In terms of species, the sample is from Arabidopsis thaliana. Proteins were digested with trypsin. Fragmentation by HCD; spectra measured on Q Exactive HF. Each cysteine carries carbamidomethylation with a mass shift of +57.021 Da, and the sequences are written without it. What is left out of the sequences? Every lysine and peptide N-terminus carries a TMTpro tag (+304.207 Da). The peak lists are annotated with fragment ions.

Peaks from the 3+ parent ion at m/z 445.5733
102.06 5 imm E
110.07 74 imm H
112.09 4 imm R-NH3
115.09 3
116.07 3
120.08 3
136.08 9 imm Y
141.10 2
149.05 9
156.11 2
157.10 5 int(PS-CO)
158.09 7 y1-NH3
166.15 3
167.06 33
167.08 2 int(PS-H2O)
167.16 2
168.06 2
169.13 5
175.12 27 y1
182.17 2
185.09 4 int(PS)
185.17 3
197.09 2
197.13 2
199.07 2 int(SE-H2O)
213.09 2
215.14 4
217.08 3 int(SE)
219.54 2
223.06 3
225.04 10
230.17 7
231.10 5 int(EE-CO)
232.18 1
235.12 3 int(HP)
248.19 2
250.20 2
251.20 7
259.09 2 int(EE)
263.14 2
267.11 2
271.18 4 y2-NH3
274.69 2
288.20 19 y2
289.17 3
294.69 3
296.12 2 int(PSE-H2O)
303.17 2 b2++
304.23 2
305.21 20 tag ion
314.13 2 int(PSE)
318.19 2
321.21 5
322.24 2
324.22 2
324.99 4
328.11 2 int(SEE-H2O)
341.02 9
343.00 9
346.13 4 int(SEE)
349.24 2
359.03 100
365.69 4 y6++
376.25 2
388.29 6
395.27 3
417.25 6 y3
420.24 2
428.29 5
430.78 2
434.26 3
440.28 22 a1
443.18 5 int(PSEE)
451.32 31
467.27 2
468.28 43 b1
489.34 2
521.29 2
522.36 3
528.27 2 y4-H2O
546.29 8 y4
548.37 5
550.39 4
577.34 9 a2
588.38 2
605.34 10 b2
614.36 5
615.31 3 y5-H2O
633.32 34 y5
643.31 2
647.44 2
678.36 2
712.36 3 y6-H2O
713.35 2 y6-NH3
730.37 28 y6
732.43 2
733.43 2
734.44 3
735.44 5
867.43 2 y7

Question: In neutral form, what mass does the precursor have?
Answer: M = (m/z − 1.00728) × 3 = 1333.698 Da.

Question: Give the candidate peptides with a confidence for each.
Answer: YHPSEEIR - 99%

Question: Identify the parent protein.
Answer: Uncharacterized protein At3g49140 (At3g49140, Q0WMN5), residues 97 to 104; number of other genes with the same peptide: 3.